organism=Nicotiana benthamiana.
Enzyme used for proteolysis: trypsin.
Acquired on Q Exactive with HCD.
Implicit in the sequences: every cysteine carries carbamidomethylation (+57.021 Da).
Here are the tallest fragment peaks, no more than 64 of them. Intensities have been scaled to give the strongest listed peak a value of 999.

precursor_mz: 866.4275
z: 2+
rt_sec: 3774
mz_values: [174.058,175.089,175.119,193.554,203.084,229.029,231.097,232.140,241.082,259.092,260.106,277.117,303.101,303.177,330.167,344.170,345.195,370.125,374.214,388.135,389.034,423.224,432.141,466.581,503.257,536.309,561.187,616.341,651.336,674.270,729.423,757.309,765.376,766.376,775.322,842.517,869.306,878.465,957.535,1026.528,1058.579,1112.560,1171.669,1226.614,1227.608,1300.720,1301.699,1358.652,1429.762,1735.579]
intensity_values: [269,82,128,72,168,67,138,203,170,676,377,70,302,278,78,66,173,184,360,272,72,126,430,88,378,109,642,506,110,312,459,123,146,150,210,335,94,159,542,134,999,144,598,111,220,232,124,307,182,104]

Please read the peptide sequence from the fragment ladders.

The precursor at m/z 866.4275 with charge 2+ has a neutral mass of 1730.840 Da.

Starting from water plus a proton (19.018), the y series reads from the C-terminus:
y1 175.119: +156.101 = R
y2 232.140: +57.021 = G
y3 303.177: +71.037 = A
y4 374.214: +71.037 = A
y5 503.257: +129.043 = E
y6 616.341: +113.084 = L/I
y7 729.423: +113.082 = L/I
y8 842.517: +113.094 = L/I
y9 957.535: +115.018 = D
y10 1058.579: +101.044 = T
y11 1171.669: +113.090 = L/I
y12 1300.720: +129.051 = E
y13 1429.762: +129.042 = E
MH+ minus the last y ion: 302.09 = a gap that this step does not resolve

Reading from the N-terminal end, the b series starts at a proton (1.007):
b1 174.058: +173.051 = M with the terminal +42.01
b2 303.101: +129.043 = E
b3 432.141: +129.040 = E
b4 561.187: +129.046 = E
b5 674.270: +113.083 = L/I
b6 775.322: +101.052 = T
b 1358.652: +583.330 = a gap that this step does not resolve

The match is the peptide [+42.0106]-MEEELTDLLLEAAGR. Its calculated mass is 1730.840 Da. Caveat: nothing in these steps tells L from I.

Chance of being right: 99%
Fragment matches: 175.12 is y1 | 232.14 is y2 | 303.18 is y3 | 374.21 is y4 | 503.26 is y5 | 616.34 is y6 | 729.42 is y7 | 842.52 is y8 | 957.54 is y9 | 1058.58 is y10 | 1171.67 is y11 | 1300.72 is y12 | 1429.76 is y13 | 174.06 is b1 | 303.10 is b2 | 432.14 is b3 | 561.19 is b4 | 674.27 is b5 | 775.32 is b6 | 1358.65 is b11 | 757.31 is b6-H2O | 231.10 is internal EE-CO | 241.08 is internal EE-H2O | 259.09 is internal EE | 330.17 is internal LTD | 370.13 is internal EEE-H2O | 388.14 is internal EEE
Another precursor seems to contribute: AMGIMNSFINDIFEK/2 at m/z 865.42, with 203.08 is b2 | 260.11 is b3 | 423.22 is y3 | 536.31 is y4 | 651.34 is y5 | 765.38 is y6 | 878.47 is y7 | 1112.56 is y9